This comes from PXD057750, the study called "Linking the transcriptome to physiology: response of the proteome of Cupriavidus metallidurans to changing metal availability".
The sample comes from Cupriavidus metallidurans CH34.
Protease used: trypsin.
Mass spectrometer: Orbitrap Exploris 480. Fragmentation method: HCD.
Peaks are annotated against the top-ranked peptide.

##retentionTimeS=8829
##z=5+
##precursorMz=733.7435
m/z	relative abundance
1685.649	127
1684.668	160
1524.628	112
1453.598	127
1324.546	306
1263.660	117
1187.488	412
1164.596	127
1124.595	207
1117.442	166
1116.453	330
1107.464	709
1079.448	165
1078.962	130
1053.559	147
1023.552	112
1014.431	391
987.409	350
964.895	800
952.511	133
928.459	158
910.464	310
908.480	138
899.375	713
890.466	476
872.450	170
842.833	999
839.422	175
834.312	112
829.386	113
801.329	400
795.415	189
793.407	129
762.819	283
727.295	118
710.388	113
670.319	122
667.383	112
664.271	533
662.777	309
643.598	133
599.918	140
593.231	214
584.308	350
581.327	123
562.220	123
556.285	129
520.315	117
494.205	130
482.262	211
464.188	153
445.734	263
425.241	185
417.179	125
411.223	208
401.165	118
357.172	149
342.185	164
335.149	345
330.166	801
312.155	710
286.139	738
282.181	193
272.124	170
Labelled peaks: 335.149 (y2 +C[Carbamidomethyl]R); 464.188 (y3 +E); 593.231 (y4 +E); 664.271 (y5 +A); 801.329 (y6 +H); 401.165 (y6^2+); 987.409 (y7 +W); 494.205 (y7^2+); 1116.453 (y8 +E); 1187.488 (y9 +A); 1324.546 (y10 +H); 662.777 (y10^2+); 1453.598 (y11 +E); 727.295 (y11^2+); 1524.628 (y12 +A); 762.819 (y12^2+); 1684.668 (y13 +C[Carbamidomethyl]); 842.833 (y13^2+); 562.220 (y13^3+); 899.375 (y14^2+ +I); 599.918 (y14^3+); 964.895 (y15^2+ +M); 643.598 (y15^3+); 1014.431 (y16^2+ +V); 1107.464 (y18^2+ +GE); 330.166 (b3 +DIT); 834.312 (y13-17^2+); 312.155 (b3-18); 425.241 (b4-18); 1263.660 (b12-18); 272.124 (internal-AEA); 282.181 (internal-PLA); 286.139 (internal-VGE); 411.223 (internal-PLAE); 417.179 (internal-GEVM); 482.262 (internal-PLAEA); 581.327 (internal-PLAEAV)
Shortlist:
- DITLDQGKPLAEAVGEVMIC[Carbamidomethyl]AEHAEWHAEEC[Carbamidomethyl]R, 99%
PTMs: carbamidomethylation on C20 and carbamidomethylation on C31
Formula: C155H242N44O53S3
Calculated mass: 3663.6756 Da
Intensity explained: 72%
Cleavages seen: 17 of 31
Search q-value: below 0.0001
Source protein: Succinate-semialdehyde dehydrogenase (gabD, Q1LG97)
Protein positions: 87-118
Protein's organism: Cupriavidus metallidurans
Observed mass: 3663.681 Da
Order taken from the database: D1-T3, L4-V14, G15-E16, C31-R32